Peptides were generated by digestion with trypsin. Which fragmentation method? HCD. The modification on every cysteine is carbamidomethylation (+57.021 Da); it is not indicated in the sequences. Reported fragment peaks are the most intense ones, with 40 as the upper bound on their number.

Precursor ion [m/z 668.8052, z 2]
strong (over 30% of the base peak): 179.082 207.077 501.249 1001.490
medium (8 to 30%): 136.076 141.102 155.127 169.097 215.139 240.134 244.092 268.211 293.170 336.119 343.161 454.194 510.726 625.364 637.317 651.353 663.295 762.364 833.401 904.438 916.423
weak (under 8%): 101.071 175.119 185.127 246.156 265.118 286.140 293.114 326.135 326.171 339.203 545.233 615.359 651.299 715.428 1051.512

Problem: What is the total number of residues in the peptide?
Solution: It has 12 residues.

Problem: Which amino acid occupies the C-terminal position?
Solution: The residue is lysine (K).

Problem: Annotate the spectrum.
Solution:
m/z 663.295: y(6)
m/z 762.364: y(7)
m/z 833.401: y(8)
m/z 904.438: y(9)
m/z 1001.490: y(10)
m/z 501.249: y(10)^2+
m/z 207.077: b(1)
m/z 336.119: b(2)
m/z 179.082: a(1)
m/z 141.102: internal-PA-CO
m/z 169.097: internal-PA
m/z 240.134: internal-PAA
m/z 339.203: internal-PAAV
m/z 101.071: Q immonium
m/z 136.076: Y immonium

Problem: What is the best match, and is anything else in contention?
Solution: [+43.0058]-YEPAAVSEQGDK
Match probability: 99%

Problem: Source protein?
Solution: Sodium/potassium-transporting ATPase subunit alpha-1 (ATP1A1, P05023), residues 10 to 21.

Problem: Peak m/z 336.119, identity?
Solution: What appears at m/z 336.119 is b(2), namely the first 2 residues (YE), charge 1+.